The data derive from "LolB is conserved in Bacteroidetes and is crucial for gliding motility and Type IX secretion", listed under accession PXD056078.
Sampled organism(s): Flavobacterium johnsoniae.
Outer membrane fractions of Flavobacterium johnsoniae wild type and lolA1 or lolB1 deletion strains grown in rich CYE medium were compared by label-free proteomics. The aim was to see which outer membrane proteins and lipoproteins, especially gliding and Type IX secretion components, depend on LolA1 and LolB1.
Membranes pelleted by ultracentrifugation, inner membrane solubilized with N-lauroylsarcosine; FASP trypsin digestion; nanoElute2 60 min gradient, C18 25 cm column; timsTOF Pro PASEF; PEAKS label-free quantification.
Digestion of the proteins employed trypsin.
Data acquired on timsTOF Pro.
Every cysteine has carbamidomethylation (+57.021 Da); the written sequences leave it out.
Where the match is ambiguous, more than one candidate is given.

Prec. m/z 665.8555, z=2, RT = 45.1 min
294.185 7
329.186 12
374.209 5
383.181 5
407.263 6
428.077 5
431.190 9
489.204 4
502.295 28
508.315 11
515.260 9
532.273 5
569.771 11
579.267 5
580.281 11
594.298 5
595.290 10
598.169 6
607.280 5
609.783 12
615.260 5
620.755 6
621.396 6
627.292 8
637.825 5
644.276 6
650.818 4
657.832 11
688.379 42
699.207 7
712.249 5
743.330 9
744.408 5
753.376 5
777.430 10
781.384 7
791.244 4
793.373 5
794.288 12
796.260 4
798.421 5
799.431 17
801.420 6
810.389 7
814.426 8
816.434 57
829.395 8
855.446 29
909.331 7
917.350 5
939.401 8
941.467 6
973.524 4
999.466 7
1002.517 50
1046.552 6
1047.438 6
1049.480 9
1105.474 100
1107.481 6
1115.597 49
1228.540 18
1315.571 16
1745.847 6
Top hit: SQLWQWLQNK [90%]
Chemical formula: C62H91N17O16; Error: +10.1 ppm; Cleavages seen: 5 of 9; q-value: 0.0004
Peak annotations: b3 329.186; y4 502.295; b4 515.260; y5 688.379; y6 816.434; b6 829.395; y7 1002.517; y8 1115.597